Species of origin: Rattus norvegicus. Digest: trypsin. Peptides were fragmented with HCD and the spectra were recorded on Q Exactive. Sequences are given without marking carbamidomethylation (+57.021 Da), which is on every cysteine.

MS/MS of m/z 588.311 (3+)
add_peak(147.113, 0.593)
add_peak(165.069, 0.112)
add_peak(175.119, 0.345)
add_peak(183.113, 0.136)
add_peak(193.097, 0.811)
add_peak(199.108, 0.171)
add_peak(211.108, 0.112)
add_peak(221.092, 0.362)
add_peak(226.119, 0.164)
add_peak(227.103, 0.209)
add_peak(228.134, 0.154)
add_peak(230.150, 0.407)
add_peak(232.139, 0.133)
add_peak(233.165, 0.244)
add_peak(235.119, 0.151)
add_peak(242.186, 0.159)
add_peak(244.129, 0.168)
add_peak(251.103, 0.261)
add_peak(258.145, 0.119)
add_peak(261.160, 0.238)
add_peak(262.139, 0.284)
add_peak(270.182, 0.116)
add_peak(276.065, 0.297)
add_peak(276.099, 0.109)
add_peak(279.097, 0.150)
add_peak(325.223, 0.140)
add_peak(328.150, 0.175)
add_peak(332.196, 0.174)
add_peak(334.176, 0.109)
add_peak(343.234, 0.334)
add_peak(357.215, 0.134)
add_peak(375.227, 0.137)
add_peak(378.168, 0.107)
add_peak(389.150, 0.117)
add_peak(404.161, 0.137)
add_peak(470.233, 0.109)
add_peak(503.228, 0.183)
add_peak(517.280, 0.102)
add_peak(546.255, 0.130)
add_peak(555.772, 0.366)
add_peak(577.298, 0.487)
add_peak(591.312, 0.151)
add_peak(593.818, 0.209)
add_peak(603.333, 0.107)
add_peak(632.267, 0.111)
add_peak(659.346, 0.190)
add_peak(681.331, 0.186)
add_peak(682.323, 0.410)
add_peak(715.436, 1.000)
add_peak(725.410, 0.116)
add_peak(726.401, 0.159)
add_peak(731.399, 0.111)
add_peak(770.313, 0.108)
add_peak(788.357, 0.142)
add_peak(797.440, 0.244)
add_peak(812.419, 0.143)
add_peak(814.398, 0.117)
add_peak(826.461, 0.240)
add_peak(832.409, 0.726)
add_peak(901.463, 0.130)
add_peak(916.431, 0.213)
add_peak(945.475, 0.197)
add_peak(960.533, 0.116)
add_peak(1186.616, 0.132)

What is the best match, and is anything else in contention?
GYLKDPEKTQEVLDK
Probability correct: 0.99
Could also be: none in contention

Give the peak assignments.
y1+: 147.11
a2+: 193.10
b2+: 221.09
y2-H2O+: 244.13
y2+: 262.14
b3+: 334.18
y3-H2O+: 357.22
y3+: 375.23
b5+: 577.30
y10++: 593.82
y5+: 603.33
y6+: 731.40
y8+: 960.53

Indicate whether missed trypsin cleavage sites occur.
Missed cleavages: 2; C-terminal to K4 and K8.

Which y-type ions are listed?
y1, y2, y3, y5, y6, y8 and y10.

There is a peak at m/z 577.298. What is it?
The peak at m/z 577.298 is b5+: the first 5 residues (GYLKD), charge 1+.